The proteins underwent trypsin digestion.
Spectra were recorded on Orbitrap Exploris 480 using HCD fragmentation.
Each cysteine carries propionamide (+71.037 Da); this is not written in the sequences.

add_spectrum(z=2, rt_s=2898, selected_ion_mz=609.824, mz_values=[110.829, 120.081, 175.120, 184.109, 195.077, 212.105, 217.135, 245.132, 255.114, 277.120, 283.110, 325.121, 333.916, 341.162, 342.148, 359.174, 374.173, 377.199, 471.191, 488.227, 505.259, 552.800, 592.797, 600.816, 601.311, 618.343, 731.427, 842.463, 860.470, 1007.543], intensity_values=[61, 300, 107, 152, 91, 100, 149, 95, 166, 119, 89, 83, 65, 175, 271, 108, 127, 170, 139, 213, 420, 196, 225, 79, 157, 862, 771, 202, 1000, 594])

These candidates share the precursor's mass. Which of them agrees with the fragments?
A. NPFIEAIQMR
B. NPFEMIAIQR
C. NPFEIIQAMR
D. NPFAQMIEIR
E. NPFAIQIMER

Option C, NPFEIIQAMR. Per candidate, the matched b and y ions number 7 for A, 7 for B, 10 for C, 6 for D and 6 for E.

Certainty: confident
What each peak is:
| m/z | ion |
|---|---|
| 860.47 | y7 |
| 618.34 | y5 |
| 731.43 | y6 |
| 1007.54 | y8 |
| 505.26 | y4 |
| 120.08 | imm(F) |
| 342.15 | b3-NH3 |
| 488.23 | y4-NH3 |
| 842.46 | y7-H2O |
| 552.80 | y9++ |
| 341.16 | b3-H2O |
| 377.20 | y3 |
| 601.31 | precursor-NH3++ |
| 184.11 | a2 |
| 217.14 | internal PF-CO |
| 471.19 | b4-NH3 |
| 374.17 | internal PFE |
| 277.12 | internal FE |
| 359.17 | b3 |
| 175.12 | y1 |
| 212.11 | b2 |
| 245.13 | internal PF |
| 195.08 | b2-NH3 |
| 600.82 | precursor-H2O++ |